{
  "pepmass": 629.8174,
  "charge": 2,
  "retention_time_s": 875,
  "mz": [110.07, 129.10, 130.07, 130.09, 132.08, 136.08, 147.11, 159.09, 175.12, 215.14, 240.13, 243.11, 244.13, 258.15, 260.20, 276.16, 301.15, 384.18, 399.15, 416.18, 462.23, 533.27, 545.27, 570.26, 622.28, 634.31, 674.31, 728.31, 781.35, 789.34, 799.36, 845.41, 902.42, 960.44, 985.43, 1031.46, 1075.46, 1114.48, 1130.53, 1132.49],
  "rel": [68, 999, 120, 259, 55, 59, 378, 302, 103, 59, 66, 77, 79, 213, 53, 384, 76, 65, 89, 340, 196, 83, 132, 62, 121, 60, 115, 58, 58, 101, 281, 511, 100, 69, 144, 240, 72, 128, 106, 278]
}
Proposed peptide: KVEIDEPGDTR
Posterior probability: 0.99
Calculated monoisotopic mass: 1257.6201 Da
Error: +0.1 ppm
Cleavages seen: 8 of 10
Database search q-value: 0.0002
Precursor neutral mass: 1257.620 Da
Order taken from the database: P7-D9
Assignments: 175.12 y1 | 276.16 y2 | 545.27 y5 | 674.31 y6 | 789.34 y7 | 902.42 y8 | 1031.46 y9 | 1130.53 y10
Likely interfering peptide: KGDDPNTAWEK [z=2] - 147.11 y1 | 301.15 b3 | 416.18 b4 | 462.23 y3 | 533.27 y4 | 634.31 y5 | 799.36 b8 | 845.41 y7 | 960.44 y8 | 985.43 b9 | 1075.46 y9 | 1114.48 b10 | 1132.49 y10

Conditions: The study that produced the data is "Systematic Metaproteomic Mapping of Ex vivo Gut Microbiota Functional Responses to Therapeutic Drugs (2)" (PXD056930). Recorded for this sample: organism: human gut metagenome; material: feces (ex vivo cultured gut microbiota). Protease used: trypsin. Data were collected with HCD fragmentation on Orbitrap Exploris 480.